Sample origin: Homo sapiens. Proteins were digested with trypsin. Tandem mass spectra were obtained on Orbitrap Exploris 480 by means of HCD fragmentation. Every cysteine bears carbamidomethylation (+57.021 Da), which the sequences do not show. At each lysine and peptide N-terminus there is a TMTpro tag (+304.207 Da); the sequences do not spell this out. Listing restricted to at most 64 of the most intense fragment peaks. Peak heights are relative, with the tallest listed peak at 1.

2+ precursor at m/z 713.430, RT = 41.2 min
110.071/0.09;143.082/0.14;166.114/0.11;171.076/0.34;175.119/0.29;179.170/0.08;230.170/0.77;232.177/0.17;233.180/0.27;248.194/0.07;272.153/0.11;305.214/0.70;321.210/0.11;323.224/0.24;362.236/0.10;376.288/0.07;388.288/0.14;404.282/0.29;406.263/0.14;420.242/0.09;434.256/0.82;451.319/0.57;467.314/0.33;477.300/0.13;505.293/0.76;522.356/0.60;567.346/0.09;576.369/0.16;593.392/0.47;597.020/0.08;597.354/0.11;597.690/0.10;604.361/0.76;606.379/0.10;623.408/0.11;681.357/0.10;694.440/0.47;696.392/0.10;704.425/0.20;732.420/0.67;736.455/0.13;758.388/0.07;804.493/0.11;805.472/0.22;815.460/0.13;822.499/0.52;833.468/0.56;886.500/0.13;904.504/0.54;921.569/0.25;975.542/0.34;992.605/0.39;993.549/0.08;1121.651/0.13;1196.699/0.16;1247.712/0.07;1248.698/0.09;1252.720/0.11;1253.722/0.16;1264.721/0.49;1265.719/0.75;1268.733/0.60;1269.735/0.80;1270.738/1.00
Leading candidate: EAVQTAAK
Match confidence: secure, 99%
Bond coverage: 7 of 7; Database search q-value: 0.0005; From protein: Aspartyl aminopeptidase (DNPEP, Q9ULA0); Stretches of unproven order: none
Fragment ions:
451.319 → y1
522.356 → y2
593.392 → y3
694.440 → y4
822.499 → y5
921.569 → y6
992.605 → y7
434.256 → b1
505.293 → b2
604.361 → b3
732.420 → b4
833.468 → b5
904.504 → b6
975.542 → b7
804.493 → y5-H2O
805.472 → y5-NH3
815.460 → b5-H2O
886.500 → b6-H2O
406.263 → a1
477.300 → a2
576.369 → a3
704.425 → parent-H2O(2+)
143.082 → int(AA)
305.214 → whole tag